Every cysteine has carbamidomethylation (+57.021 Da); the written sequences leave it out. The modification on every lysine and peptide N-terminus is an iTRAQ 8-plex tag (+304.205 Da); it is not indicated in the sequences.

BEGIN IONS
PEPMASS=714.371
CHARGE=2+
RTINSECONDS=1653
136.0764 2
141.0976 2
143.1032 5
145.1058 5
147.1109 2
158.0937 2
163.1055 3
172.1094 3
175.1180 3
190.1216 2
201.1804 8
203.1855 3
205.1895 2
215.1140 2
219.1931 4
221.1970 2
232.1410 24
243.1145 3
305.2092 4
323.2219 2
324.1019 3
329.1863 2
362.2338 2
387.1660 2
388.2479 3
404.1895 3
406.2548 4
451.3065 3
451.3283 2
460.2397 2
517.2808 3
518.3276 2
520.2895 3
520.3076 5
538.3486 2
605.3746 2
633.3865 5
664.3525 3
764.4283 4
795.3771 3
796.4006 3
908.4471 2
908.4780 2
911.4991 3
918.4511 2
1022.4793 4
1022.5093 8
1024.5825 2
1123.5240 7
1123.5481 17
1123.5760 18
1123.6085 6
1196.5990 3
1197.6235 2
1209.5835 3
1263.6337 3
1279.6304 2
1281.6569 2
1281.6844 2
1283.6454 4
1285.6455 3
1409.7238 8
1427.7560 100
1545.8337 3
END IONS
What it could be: {"TNIMFLGDGR": "strong, 95%"}
Monoisotopic mass: 1426.7545 Da | Intensity explained: 51% | Backbone bonds with an ion: 8 of 9 | Neutral mass: 1426.727 Da | Order not fixed by the main ion series: G7-D8
Peak labels: 158.0937 = y1-NH3; 175.1180 = y1; 215.1140 = y2-NH3; 232.1410 = y2; 387.1660 = y4-NH3; 404.1895 = y4; 406.2548 = b1; 517.2808 = y5; 520.3076 = b2; 633.3865 = b3; 664.3525 = y6; 764.4283 = b4; 795.3771 = y7; 908.4780 = y8; 911.4991 = b5; 1022.5093 = y9; 1024.5825 = b6; 1427.7560 = precursor

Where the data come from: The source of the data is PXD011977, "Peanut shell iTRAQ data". Sample origin: Arachis hypogaea. Conditions of this sample: run type: fraction series; material: shell; extract: high-pH reversed-phase peptide fraction; itraq channels: mixed treatment conditions. The proteins had been digested by trypsin. Instrument: TripleTOF 5600.